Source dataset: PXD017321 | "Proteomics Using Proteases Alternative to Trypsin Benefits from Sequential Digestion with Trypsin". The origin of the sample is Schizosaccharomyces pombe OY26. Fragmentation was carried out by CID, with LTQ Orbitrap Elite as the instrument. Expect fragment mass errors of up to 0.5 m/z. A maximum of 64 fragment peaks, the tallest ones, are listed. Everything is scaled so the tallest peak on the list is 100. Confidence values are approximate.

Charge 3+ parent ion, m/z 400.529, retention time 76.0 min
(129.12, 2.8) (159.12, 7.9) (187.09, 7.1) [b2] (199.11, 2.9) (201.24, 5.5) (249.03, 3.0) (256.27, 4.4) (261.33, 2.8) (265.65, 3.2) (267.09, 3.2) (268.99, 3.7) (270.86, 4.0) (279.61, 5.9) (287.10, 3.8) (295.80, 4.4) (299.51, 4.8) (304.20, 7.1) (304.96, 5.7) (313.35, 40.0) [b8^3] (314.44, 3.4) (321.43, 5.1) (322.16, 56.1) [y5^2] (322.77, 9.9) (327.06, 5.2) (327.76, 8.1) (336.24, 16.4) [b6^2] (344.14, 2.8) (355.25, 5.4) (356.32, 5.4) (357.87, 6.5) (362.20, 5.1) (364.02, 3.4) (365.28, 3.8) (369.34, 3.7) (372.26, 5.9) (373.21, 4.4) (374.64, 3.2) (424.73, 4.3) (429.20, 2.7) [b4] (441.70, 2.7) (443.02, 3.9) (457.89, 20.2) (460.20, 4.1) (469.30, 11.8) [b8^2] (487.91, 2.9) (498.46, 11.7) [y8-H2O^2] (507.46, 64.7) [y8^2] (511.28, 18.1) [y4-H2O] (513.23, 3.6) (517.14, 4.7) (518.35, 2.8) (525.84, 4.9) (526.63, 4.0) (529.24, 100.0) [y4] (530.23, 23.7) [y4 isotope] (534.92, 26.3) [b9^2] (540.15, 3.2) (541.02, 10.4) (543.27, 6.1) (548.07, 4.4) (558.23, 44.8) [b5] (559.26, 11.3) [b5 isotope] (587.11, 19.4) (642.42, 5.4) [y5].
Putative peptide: DAKNELEHML
Confidence: high
Mods: none; Chemical formula: C50H82N14O18S; Monoisotopic mass: 1198.5652 Da; Matched intensity: 63%; Measured neutral mass: 1198.565 Da; Stretches of unproven order: D1-A2, K3-N4, E7-H8